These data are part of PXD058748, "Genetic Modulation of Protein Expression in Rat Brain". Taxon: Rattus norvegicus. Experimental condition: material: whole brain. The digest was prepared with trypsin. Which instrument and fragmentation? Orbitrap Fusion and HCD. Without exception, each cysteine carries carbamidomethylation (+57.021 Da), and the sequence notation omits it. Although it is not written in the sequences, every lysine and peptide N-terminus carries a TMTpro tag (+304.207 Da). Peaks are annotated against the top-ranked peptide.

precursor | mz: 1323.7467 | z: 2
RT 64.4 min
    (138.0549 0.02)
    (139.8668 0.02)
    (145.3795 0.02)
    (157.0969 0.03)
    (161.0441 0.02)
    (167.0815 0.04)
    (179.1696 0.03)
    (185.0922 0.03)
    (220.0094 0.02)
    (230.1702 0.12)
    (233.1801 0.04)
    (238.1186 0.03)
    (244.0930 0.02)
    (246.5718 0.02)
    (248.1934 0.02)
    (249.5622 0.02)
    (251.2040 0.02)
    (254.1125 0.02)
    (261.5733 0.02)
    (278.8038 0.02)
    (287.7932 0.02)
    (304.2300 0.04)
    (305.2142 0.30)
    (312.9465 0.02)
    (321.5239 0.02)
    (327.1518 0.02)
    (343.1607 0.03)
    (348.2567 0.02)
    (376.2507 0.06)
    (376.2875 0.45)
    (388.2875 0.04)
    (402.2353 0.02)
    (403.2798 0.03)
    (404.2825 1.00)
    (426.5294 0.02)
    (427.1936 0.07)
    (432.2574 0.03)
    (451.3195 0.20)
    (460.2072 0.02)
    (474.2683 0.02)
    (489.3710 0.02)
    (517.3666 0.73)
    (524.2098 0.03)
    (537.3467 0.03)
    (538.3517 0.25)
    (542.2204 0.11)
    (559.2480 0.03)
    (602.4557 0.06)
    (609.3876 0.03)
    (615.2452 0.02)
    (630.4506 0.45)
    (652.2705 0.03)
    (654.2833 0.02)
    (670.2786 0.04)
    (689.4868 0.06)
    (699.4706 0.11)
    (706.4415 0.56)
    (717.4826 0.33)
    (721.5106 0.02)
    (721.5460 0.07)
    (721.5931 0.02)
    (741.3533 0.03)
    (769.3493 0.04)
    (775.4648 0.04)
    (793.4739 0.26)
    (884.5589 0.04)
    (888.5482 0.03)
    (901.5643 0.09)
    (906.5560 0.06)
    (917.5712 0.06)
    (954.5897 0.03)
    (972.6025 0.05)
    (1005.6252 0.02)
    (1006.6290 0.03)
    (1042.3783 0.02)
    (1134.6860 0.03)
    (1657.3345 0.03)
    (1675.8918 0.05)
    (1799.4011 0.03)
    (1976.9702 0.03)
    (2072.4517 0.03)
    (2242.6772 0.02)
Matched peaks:
451.3195: y1 +K
538.3517: y2 +S
609.3876: y3 +A
706.4415: y4 +P
793.4739: y5 +S
906.5560: y6 +L
1005.6252: y7 +V
404.2825: b1 +V
517.3666: b2 +L
630.4506: b3 +L
717.4826: b4 +S
901.5643: b6 +PS
972.6025: b7 +A
775.4648: y5-H2O
888.5482: y6-H2O
699.4706: b4-H2O
954.5897: b7-H2O
376.2875: a1
489.3710: a2
602.4557: a3
689.4868: a4
157.0969: int(SP-CO)
167.0815: int(SP-H2O)
185.0922: int(SP)
244.0930: int(QD)
343.1607: int(DQV)
427.1936: int(PSGGQ)
542.2204: int(PSGGQD)
305.2142: intact tag
Interpretation: VLLSPSAPSGGQDQVLSPASK
Conf.: 0.99
Alternatives: none close
Modifications: only the fixed ones
Molecular formula: C104[13C]14H198N26[15N]4O37
Precursor error: -3.7 ppm
Matched intensity: 77%
From protein: Tumor protein p53 binding protein, 2 (Tp53bp2, A0A8I6AMB5)
Position in protein: 555-575
Organism: Rattus norvegicus
Measured neutral mass: 2645.479 Da